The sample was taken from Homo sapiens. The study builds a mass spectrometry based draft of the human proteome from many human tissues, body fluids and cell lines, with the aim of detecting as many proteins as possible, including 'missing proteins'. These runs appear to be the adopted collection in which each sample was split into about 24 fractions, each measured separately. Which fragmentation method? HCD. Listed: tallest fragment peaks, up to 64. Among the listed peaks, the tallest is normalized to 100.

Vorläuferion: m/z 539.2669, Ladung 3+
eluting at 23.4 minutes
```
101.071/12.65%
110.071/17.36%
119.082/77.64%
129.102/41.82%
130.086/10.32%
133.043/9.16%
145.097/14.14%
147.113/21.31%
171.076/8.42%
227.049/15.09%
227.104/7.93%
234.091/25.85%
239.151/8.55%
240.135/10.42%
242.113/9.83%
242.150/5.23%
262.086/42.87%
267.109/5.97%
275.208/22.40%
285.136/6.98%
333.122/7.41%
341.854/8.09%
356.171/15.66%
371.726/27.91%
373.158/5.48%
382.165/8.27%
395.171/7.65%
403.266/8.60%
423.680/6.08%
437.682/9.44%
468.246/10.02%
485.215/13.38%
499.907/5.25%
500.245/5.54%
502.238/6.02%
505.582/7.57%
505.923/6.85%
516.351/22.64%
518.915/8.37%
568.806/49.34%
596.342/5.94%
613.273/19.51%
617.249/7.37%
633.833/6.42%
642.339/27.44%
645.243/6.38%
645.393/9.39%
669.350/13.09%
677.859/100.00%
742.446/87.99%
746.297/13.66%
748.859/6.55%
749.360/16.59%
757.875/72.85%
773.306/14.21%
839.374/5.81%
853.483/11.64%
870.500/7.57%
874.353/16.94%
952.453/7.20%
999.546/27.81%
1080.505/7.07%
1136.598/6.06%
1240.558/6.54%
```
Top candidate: TC(+57.02)AFHEQPELQKK
Posterior probability: 0.99
Formula: C70H110N20O22S; Mass error: -2.2 ppm; Bond coverage: 12 of 12; Precursor neutral mass: 1614.779 Da; Residues whose order the peaks leave open: none
Fragment matches: 147.113 y1+ +K | 275.208 y2+ +K | 403.266 y3+ +Q | 516.351 y4+ +L | 645.393 y5+ +E | 742.446 y6+ +P | 371.726 y6++ | 870.500 y7+ +Q | 999.546 y8+ +E | 1136.598 y9+ +H | 568.806 y9++ | 642.339 y10++ +F | 677.859 y11++ +A | 757.875 y12++ +C(+57.02) | 505.582 y12+++ | 262.086 b2+ +TC(+57.02) | 333.122 b3+ +A | 617.249 b5+ +FH | 746.297 b6+ +E | 874.353 b7+ +Q | 437.682 b7++ | 129.102 y1-H2O+ | 130.086 y1-NH3+ | 853.483 y7-NH3+ | 633.833 y10-NH3++ | 669.350 y11-NH3++ | 749.360 y12-NH3++ | 234.091 a2+ | 227.104 PE internal | 242.150 LQ internal | 267.109 HE internal | 285.136 FH internal | 356.171 AFH internal | 468.246 QPEL internal | 485.215 AFHE internal | 596.342 PELQK internal | 101.071 immonium Q | 110.071 immonium H | 133.043 immonium C(cam)